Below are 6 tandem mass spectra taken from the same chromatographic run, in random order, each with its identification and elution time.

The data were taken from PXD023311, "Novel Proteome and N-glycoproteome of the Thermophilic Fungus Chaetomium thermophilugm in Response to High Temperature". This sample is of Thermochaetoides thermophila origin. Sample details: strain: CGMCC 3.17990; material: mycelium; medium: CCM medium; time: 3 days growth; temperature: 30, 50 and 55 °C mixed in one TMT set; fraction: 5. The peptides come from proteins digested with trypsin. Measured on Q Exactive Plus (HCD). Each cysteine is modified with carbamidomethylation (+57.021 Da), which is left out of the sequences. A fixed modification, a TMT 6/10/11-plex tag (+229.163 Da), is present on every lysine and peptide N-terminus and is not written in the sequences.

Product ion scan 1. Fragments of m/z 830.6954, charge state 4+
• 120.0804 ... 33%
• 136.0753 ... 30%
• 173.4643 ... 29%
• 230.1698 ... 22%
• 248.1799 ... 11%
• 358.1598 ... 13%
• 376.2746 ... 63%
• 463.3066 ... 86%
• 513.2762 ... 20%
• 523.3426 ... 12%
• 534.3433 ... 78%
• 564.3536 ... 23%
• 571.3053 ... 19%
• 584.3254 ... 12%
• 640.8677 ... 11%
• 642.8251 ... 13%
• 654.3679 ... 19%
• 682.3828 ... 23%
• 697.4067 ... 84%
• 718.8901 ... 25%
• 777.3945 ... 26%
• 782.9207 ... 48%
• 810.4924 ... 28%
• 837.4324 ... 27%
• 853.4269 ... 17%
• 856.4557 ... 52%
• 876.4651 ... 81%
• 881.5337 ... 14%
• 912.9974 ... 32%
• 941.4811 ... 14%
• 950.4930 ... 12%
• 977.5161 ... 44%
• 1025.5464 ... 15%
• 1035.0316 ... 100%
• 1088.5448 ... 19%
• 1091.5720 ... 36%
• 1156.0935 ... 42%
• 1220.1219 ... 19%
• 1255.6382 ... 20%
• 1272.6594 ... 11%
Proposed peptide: ATTFEGNKEQFLEDLEQALYASK
Confidence in the match: 99%
Fragment ions: 376.2746 (y1 +K); 463.3066 (y2 +S); 534.3433 (y3 +A); 697.4067 (y4 +Y); 810.4924 (y5 +L); 881.5337 (y6 +A); 654.3679 (b8++); 718.8901 (b9++ +E); 782.9207 (b10++ +Q); 856.4557 (b11++ +F); 912.9974 (b12++ +L); 977.5161 (b13++ +E); 1035.0316 (b14++ +D); 1091.5720 (b15++ +L); 1156.0935 (b16++ +E); 1220.1219 (b17++ +Q); 1255.6382 (b18++ +A); 358.1598 (internal LED); 120.0804 (imm. F); 136.0753 (imm. Y); 230.1698 (intact tag)
RT: 35.3 min

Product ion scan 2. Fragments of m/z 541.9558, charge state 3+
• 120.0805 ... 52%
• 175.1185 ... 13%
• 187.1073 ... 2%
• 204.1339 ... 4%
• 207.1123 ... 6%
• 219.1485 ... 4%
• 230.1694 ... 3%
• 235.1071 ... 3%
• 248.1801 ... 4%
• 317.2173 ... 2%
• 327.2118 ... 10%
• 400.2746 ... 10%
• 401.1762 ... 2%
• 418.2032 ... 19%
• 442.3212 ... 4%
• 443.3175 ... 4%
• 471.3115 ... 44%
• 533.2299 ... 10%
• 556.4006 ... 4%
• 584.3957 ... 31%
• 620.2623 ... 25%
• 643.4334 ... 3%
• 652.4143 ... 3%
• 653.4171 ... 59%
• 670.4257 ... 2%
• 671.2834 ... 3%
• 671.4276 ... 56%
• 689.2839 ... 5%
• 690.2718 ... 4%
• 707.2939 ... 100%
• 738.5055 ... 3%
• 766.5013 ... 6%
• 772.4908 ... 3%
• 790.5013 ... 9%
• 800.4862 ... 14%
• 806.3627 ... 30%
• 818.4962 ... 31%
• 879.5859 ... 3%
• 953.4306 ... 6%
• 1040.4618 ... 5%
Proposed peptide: GLAISFVSSDQDR
Confidence in the match: 99%
Fragment ions: 175.1185 (y1 +R); 418.2032 (y3 +QD); 533.2299 (y4 +D); 620.2623 (y5 +S); 707.2939 (y6 +S); 806.3627 (y7 +V); 953.4306 (y8 +F); 1040.4618 (y9 +S); 400.2746 (b2 +GL); 471.3115 (b3 +A); 584.3957 (b4 +I); 671.4276 (b5 +S); 818.4962 (b6 +F); 401.1762 (y3-NH3); 689.2839 (y6-H2O); 690.2718 (y6-NH3); 653.4171 (b5-H2O); 800.4862 (b6-H2O); 443.3175 (a3); 556.4006 (a4); 643.4334 (a5); 790.5013 (a6); 187.1073 (internal VS); 207.1123 (internal SF-CO); 235.1071 (internal SF); 120.0805 (imm. F); 230.1694 (intact tag)
RT: 25.3 min

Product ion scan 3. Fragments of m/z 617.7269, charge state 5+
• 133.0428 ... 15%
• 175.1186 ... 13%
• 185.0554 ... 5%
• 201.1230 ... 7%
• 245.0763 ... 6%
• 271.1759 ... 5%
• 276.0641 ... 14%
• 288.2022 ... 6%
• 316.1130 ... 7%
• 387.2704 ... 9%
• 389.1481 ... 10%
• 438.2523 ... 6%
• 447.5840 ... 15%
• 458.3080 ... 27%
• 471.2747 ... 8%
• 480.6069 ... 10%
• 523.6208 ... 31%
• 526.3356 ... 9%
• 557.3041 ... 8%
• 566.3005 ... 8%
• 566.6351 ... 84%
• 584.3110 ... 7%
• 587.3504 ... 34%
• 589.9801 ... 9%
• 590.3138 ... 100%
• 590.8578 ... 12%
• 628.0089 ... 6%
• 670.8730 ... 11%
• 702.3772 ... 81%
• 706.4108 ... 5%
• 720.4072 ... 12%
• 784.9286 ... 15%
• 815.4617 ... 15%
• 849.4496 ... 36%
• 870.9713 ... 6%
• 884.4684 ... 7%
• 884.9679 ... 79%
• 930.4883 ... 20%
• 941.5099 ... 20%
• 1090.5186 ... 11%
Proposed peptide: EVVKHECVEEAILCDIDEAVIR
Confidence in the match: 99%
Fragment ions: 175.1186 (y1 +R); 288.2022 (y2 +I); 387.2704 (y3 +V); 458.3080 (y4 +A); 587.3504 (y5 +E); 702.3772 (y6 +D); 815.4617 (y7 +I); 930.4883 (y8 +D); 1090.5186 (y9 +C); 526.3356 (b5++); 590.8578 (b6++ +E); 670.8730 (b7++ +C); 447.5840 (b7+++); 720.4072 (b8++ +V); 480.6069 (b8+++); 784.9286 (b9++ +E); 523.6208 (b9+++); 849.4496 (b10++ +E); 566.6351 (b10+++); 884.9679 (b11++ +A); 590.3138 (b11+++); 941.5099 (b12++ +I); 628.0089 (b12+++); 271.1759 (y2-NH3); 245.0763 (internal DE); 276.0641 (internal CD); 316.1130 (internal DEA); 389.1481 (internal ECV); 133.0428 (imm. C(cam))
RT: 32.8 min

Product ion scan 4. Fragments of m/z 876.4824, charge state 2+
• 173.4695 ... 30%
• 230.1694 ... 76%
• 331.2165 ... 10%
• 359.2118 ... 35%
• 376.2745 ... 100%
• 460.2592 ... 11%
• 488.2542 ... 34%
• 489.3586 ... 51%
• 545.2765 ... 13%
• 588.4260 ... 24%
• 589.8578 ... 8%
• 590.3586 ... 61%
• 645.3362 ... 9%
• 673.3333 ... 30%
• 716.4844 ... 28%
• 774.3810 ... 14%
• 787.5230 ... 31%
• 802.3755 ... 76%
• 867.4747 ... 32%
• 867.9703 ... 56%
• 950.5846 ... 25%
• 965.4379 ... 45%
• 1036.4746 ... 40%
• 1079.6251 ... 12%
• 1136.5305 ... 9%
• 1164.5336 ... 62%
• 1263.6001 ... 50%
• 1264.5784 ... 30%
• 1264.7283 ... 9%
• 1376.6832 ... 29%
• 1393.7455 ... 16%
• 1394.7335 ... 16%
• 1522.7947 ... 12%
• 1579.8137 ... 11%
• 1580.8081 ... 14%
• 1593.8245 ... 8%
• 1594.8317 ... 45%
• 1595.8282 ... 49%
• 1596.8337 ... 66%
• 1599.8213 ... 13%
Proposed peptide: EEGQEYAQVIK
Confidence in the match: 99%
Fragment ions: 376.2745 (y1 +K); 489.3586 (y2 +I); 588.4260 (y3 +V); 716.4844 (y4 +Q); 787.5230 (y5 +A); 950.5846 (y6 +Y); 1079.6251 (y7 +E); 1393.7455 (y10 +EGQ); 359.2118 (b1 +E); 488.2542 (b2 +E); 545.2765 (b3 +G); 673.3333 (b4 +Q); 802.3755 (b5 +E); 965.4379 (b6 +Y); 1036.4746 (b7 +A); 1164.5336 (b8 +Q); 1263.6001 (b9 +V); 1376.6832 (b10 +I); 331.2165 (a1); 460.2592 (a2); 645.3362 (a4); 774.3810 (a5); 867.4747 (parent-H2O++); 867.9703 (parent-NH3++); 230.1694 (intact tag)
RT: 18.6 min

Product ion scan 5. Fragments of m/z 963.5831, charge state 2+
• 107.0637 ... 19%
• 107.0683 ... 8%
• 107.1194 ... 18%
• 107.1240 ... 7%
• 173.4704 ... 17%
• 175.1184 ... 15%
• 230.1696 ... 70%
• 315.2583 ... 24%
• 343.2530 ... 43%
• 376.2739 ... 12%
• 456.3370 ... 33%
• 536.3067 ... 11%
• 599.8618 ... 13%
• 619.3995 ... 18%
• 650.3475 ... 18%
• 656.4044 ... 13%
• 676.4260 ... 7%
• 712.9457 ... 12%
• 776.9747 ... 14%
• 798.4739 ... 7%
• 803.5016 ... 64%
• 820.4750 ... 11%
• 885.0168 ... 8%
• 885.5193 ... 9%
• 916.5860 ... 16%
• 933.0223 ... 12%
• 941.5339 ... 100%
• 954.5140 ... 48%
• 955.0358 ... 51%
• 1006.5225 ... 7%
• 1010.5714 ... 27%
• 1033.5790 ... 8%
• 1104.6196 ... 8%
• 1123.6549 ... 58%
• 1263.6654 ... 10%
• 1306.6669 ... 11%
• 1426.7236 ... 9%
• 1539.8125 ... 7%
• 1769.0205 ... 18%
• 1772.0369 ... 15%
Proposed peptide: TKDLPANLLQAQR
Confidence in the match: 99%
Fragment ions: 175.1184 (y1 +R); 1010.5714 (y9); 1123.6549 (y10 +L); 798.4739 (y12++ +KD); 803.5016 (b3 +TKD); 916.5860 (b4 +L); 599.8618 (b7++ +PAN); 656.4044 (b8++ +L); 712.9457 (b9++ +L); 776.9747 (b10++ +Q); 230.1696 (intact tag)
RT: 20.5 min

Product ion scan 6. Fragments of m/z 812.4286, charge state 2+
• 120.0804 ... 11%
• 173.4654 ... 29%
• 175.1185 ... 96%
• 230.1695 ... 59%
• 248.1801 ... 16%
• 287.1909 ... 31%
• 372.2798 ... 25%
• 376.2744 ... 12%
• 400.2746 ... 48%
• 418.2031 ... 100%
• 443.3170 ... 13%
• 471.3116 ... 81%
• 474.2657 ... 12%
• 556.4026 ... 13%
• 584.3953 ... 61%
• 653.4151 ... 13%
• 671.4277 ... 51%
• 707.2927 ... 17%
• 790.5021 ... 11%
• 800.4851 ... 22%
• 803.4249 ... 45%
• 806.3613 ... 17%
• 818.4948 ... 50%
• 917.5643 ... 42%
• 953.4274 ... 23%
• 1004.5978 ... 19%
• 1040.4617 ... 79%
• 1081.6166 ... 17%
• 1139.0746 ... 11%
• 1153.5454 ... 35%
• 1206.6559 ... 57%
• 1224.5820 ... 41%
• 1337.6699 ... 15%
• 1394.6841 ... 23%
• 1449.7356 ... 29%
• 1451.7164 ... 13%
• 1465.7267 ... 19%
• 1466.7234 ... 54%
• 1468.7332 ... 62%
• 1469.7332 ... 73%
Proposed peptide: GLAISFVSSDQDR
Confidence in the match: 99%
Fragment ions: 175.1185 (y1 +R); 418.2031 (y3 +QD); 707.2927 (y6 +SSD); 806.3613 (y7 +V); 953.4274 (y8 +F); 1040.4617 (y9 +S); 1153.5454 (y10 +I); 1224.5820 (y11 +A); 1337.6699 (y12 +L); 287.1909 (b1 +G); 400.2746 (b2 +L); 471.3116 (b3 +A); 584.3953 (b4 +I); 671.4277 (b5 +S); 818.4948 (b6 +F); 917.5643 (b7 +V); 1004.5978 (b8 +S); 1206.6559 (b10 +SD); 1449.7356 (b12 +QD); 653.4151 (b5-H2O); 800.4851 (b6-H2O); 372.2798 (a2); 443.3170 (a3); 556.4026 (a4); 790.5021 (a6); 803.4249 (parent-H2O++); 120.0804 (imm. F); 230.1695 (intact tag)
RT: 25.3 min